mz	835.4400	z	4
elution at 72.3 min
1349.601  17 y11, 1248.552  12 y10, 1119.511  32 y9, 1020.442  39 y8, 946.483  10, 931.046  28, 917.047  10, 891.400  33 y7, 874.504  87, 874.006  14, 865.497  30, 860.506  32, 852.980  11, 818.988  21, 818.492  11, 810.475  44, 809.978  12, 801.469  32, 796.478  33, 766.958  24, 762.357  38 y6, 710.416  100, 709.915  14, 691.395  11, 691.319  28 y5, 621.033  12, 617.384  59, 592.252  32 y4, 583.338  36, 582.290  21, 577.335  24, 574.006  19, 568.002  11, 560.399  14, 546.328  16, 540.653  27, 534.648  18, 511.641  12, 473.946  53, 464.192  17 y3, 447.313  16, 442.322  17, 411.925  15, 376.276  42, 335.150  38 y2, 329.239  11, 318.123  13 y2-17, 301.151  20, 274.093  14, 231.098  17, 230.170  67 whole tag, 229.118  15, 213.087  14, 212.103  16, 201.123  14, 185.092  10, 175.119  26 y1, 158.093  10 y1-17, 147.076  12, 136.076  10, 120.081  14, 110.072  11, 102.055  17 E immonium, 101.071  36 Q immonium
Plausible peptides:
1. (+229.16)-K(+229.16)K(+229.16)MESDLTQLQTEVEEAVQEC(+57.02)R - 90%
Mods: a TMT 6/10/11-plex tag on the N-terminus, a TMT 6/10/11-plex tag on K1, a TMT 6/10/11-plex tag on K2 and carbamidomethylation on C21; Calculated monoisotopic mass: 3337.7466 Da; Bond coverage: 11 of 21; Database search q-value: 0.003; Source protein: Myosin-6 (Myh6, Q02566); Residues: 1730-1751; Precursor neutral mass: 3337.731 Da; Residues the ladder does not order: K1-Q11

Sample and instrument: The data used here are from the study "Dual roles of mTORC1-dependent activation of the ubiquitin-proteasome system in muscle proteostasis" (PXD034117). The sample comes from Mus musculus. The sample: material: skeletal muscle. Digestion was done with trypsin. MS instrument: Q Exactive HF.